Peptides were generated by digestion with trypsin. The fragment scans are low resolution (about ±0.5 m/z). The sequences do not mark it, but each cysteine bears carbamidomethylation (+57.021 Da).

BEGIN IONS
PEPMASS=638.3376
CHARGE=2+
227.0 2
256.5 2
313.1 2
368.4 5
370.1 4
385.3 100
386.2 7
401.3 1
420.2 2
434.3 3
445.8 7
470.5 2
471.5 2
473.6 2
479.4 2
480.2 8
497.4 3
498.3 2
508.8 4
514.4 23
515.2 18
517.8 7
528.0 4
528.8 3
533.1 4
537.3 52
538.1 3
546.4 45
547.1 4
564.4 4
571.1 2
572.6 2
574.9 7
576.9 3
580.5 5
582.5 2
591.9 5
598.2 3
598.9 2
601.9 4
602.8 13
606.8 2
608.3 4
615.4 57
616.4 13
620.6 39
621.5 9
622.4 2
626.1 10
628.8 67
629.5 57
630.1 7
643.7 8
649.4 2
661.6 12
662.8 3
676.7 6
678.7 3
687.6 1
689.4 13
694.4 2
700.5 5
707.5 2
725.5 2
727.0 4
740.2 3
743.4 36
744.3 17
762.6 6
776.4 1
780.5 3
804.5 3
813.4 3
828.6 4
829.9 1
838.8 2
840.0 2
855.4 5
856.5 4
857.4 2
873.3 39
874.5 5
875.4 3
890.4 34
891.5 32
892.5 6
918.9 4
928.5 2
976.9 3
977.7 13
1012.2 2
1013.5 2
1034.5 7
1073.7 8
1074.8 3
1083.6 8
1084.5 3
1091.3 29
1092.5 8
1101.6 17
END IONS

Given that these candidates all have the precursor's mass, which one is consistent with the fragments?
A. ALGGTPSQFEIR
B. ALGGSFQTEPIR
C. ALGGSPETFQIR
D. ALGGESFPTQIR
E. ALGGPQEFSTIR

B

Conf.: 99%
Fragment assignments: y3 385.3 | y7++ 445.8 | y4-NH3 497.4 | y4 514.4 | y9++ 517.8 | y10++ 546.4 | y11++ 602.8 | y5 615.4 | y5 isotope 616.4 | precursor-H2O++ 629.5 | b7 661.6 | y6 743.4 | y6 isotope 744.3 | b8 762.6 | y7 890.4 | y8 977.7 | y9 1034.5 | b11-H2O 1083.6 | b11-H2O isotope 1084.5 | b11 1101.6